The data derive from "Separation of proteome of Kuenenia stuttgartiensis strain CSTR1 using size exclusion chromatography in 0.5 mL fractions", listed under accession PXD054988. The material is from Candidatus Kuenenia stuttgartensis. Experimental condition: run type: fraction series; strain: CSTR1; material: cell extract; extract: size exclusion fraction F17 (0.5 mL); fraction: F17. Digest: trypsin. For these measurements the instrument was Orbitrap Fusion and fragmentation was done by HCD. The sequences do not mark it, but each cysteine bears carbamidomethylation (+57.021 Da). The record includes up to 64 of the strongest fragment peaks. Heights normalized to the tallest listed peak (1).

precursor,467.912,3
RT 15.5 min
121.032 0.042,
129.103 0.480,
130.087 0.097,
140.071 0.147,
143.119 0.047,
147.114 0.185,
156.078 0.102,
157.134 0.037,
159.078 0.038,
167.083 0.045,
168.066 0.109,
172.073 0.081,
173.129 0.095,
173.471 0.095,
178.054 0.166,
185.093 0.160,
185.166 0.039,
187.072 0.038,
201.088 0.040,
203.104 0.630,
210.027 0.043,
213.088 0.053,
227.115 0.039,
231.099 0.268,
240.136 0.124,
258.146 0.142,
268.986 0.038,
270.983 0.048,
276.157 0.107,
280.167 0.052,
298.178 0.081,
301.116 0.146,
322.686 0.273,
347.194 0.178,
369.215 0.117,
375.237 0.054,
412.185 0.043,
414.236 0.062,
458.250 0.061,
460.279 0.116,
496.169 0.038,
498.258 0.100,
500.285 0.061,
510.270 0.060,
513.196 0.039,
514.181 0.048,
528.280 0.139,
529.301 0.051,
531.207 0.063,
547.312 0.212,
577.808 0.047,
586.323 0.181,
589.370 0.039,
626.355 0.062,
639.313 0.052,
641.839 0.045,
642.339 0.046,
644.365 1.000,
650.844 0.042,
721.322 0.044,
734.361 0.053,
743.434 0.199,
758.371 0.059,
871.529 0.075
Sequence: TENGEKVPSLAEK
Match probability: 99%
Alternative assignments: none
Chemical formula: C59H100N16O23 | Calculated monoisotopic mass: 1400.7147 Da | Bonds covered: 11 of 12 | Protein: Conserved hypothetical iron sulfur protein (KsCSTR_18960, Q1Q2E9) | Protein positions: 10-22 | Neutral mass: 1400.714 Da | Order not shown by the fragments: G4-E5
Labelled peaks: 147.11 = y1 | 276.16 = y2 | 347.19 = y3 | 460.28 = y4 | 547.31 = y5 | 644.37 = y6 | 322.69 = y6^2+ | 743.43 = y7 | 871.53 = y8 | 529.30 = y10^2+ | 586.32 = y11^2+ | 650.84 = y12^2+ | 231.10 = b2 | 531.21 = b5 | 758.37 = b7 | 528.28 = b10^2+ | 129.10 = y1-H2O | 130.09 = y1-NH3 | 258.15 = y2-H2O | 626.36 = y6-H2O | 577.81 = y11-NH3^2+ | 641.84 = y12-H2O^2+ | 213.09 = b2-H2O | 513.20 = b5-H2O | 514.18 = b5-NH3 | 203.10 = a2 | 159.08 = internal GE-CO | 167.08 = internal PS-H2O | 172.07 = internal NG | 185.09 = internal PS | 187.07 = internal GE | 201.09 = internal AE | 280.17 = internal PSL-H2O | 298.18 = internal PSL | 301.12 = internal ENG | 369.22 = internal PSLA | 414.24 = internal GEKV | 498.26 = internal PSLAE | 642.34 = y12-H2O^2+ 13C